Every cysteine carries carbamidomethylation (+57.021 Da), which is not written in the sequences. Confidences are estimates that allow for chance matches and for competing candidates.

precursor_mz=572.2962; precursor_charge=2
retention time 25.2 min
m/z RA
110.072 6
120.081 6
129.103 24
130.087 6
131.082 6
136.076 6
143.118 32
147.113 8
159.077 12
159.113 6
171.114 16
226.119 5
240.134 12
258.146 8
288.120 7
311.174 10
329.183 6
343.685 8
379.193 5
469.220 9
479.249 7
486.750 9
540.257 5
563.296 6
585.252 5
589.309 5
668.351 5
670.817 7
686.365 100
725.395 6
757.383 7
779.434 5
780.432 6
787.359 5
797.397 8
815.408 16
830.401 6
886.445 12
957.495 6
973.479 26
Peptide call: GLSAEPGWQAK (0.99)
PTMs: none; Calculated monoisotopic mass: 1142.5720 Da; Error: +5.1 ppm; Explained intensity: 74%; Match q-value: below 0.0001; Measured neutral mass: 1142.578 Da; Order not fixed by the main ion series: G1-L2, G7-A10
Identified fragments:
| m/z | ion |
|---|---|
| 129.103 | y1-H2O |
| 130.087 | y1-NH3 |
| 131.082 | SA-CO internal |
| 143.118 | a2 |
| 147.113 | y1 |
| 159.077 | SA internal |
| 171.114 | b2 |
| 240.134 | b3-H2O |
| 258.146 | b3 |
| 288.120 | SAE internal |
| 311.174 | b4-H2O |
| 329.183 | b4 |
| 343.685 | y6++ |
| 469.220 | PGWQ internal |
| 540.257 | PGWQA internal |
| 589.309 | y5 |
| 686.365 | y6 |
| 797.397 | y7-H2O |
| 815.408 | y7 |
| 886.445 | y8 |
| 973.479 | y9 |

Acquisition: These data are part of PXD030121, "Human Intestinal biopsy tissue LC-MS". This one is from Homo sapiens. Sample details: material: colon biopsy tissue; clinical group: severe ulcerative colitis; treatment: none (no infliximab history). The proteins were cleaved with trypsin. Fragmentation: HCD; instrument: Orbitrap Exploris 480.